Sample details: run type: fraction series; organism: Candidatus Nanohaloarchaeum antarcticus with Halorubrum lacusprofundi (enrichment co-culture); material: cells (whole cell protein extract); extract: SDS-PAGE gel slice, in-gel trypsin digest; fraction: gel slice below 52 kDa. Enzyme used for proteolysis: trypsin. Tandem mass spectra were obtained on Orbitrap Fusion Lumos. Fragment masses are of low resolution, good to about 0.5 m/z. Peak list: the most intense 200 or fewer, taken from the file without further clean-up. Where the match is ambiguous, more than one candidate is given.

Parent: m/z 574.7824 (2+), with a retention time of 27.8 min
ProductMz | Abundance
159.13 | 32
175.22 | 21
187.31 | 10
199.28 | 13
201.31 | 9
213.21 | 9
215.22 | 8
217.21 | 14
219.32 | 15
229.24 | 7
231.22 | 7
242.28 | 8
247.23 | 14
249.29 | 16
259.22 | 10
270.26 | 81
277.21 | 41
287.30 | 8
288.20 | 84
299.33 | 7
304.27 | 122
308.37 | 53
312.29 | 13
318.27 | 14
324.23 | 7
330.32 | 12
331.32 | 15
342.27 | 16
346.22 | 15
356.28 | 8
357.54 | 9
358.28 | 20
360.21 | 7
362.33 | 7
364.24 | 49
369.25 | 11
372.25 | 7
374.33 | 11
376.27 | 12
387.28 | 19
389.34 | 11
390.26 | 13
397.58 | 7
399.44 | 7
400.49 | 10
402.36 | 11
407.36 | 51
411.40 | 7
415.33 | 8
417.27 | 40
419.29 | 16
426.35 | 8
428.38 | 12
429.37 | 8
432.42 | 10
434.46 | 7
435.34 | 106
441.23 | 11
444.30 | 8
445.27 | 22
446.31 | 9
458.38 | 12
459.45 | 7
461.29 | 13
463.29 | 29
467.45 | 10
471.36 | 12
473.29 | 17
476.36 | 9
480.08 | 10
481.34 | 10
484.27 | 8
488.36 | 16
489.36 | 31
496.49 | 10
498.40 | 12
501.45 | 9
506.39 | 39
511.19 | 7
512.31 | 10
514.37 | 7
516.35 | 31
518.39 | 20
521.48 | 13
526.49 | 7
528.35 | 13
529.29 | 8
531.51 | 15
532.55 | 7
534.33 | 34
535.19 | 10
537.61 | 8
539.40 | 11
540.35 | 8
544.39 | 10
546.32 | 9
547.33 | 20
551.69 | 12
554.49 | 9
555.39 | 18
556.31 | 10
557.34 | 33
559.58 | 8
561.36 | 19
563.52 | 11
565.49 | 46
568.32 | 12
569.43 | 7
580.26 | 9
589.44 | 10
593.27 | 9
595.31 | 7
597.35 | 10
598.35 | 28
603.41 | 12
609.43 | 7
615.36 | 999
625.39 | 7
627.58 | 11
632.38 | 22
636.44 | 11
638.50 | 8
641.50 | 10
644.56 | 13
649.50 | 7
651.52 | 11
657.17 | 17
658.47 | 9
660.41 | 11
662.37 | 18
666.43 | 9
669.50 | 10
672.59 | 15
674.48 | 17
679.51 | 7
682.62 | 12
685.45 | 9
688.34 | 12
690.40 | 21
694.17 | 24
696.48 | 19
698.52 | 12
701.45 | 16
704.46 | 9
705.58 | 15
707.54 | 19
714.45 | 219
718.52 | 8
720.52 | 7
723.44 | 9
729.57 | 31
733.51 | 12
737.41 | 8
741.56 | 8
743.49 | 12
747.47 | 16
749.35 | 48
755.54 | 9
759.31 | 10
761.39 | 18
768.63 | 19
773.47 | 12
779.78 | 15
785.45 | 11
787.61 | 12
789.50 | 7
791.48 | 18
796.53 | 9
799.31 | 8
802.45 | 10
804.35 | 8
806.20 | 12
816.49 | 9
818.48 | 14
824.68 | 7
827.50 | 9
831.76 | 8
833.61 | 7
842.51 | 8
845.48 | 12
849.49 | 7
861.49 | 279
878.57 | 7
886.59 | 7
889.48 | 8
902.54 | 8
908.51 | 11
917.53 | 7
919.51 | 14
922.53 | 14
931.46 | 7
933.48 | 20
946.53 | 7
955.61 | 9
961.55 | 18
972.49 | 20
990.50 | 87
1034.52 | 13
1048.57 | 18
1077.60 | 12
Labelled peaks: y1 175.22, y2 304.27, y5 615.36, y5++ 308.37, y6 714.45, y7 861.49, y8 990.50, b2 159.13, b3 288.20, b4 435.34, b5 534.33, y5-NH3 598.35, y8-H2O 972.49, b3-H2O 270.26, b4-H2O 417.27, b5-H2O 516.35, a4 407.36, a5 506.39, b5 13C 535.19
Match: ASEFVPVDER
Confidence: high
Alternatives: -
Molecular formula: C50H77N13O18
Error: -0.6 ppm
Intensity explained: 51%
Residues the ladder does not order: A1-S2, P6-D8